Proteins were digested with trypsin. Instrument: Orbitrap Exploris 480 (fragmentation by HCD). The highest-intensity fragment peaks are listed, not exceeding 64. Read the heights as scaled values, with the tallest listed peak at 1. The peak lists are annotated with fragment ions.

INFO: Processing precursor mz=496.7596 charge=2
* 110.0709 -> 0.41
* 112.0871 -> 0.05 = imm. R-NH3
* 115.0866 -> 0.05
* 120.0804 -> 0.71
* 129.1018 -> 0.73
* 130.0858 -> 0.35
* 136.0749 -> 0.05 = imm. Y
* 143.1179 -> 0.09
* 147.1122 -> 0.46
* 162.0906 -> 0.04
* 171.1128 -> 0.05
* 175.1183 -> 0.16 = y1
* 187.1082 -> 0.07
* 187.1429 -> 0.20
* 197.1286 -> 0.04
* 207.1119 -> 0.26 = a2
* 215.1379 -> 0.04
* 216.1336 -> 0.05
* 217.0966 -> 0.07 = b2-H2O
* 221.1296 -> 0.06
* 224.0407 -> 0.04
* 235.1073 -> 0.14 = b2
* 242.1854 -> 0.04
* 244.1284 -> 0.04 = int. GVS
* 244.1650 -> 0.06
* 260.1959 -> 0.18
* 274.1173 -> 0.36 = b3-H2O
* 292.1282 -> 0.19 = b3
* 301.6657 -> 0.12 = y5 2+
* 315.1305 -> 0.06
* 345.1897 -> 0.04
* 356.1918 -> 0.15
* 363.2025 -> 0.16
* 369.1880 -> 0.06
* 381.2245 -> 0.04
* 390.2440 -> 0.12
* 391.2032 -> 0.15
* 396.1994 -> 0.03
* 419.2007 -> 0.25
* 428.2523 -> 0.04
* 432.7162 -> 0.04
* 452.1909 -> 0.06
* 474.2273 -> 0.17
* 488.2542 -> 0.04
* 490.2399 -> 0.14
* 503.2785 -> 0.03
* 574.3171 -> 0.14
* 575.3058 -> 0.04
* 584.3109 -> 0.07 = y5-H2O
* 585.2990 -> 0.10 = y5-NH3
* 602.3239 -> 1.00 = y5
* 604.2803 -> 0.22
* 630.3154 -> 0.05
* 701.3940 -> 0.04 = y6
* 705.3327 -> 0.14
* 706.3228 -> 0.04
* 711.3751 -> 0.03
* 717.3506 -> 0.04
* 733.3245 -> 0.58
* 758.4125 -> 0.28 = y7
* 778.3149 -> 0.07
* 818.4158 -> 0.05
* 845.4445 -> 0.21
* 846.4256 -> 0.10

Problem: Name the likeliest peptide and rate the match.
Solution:
1) YAGVSPKDR (confidence 90%)

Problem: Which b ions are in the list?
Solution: b2 and b3.